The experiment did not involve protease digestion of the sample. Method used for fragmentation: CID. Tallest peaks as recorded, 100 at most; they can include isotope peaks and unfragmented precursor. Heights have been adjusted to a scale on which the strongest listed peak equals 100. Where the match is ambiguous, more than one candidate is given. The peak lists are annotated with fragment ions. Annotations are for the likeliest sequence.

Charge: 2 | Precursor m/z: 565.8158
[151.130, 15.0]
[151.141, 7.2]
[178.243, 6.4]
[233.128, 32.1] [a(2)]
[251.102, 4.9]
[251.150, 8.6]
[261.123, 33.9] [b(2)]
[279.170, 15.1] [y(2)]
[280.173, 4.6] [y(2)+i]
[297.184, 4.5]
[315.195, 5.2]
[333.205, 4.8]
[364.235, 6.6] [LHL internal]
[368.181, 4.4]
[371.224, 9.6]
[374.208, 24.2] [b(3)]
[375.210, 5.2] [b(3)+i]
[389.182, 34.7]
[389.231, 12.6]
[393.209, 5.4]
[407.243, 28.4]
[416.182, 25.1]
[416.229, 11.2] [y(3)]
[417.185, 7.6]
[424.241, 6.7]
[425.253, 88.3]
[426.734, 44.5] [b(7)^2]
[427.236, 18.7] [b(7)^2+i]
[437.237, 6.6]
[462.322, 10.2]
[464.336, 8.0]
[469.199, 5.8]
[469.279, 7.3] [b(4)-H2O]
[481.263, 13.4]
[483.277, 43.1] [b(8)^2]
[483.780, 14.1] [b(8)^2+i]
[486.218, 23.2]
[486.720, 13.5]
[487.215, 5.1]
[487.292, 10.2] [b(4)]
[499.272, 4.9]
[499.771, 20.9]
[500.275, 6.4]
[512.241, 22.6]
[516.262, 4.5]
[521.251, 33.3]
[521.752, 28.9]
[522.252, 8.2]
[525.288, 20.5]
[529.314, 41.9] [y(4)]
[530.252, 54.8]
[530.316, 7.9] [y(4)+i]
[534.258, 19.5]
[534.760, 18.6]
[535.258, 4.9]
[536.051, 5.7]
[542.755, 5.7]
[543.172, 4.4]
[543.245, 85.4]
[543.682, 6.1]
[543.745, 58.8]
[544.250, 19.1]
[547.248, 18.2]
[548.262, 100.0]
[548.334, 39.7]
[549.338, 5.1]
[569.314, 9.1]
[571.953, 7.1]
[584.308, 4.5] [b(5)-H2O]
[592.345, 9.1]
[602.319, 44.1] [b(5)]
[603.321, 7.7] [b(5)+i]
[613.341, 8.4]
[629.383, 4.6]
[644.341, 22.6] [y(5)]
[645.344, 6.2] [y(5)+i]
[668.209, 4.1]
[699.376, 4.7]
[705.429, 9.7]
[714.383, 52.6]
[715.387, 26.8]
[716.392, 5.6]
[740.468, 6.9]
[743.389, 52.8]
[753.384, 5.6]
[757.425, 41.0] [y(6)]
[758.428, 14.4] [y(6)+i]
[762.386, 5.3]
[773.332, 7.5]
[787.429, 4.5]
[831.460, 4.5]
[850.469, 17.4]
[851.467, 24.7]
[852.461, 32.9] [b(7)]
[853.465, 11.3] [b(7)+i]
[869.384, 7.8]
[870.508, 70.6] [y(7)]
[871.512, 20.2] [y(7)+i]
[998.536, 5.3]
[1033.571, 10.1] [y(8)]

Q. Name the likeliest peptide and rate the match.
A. PYLLDLHLF
Confidence: 99%

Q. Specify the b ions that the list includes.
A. b2, b3, b4, b5, b7 and b8.

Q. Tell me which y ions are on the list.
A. y2, y3, y4, y5, y6, y7 and y8.

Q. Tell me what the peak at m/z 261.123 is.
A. You are looking at b(2) at m/z 261.123, which corresponds to the first 2 residues (PY), charge 1+.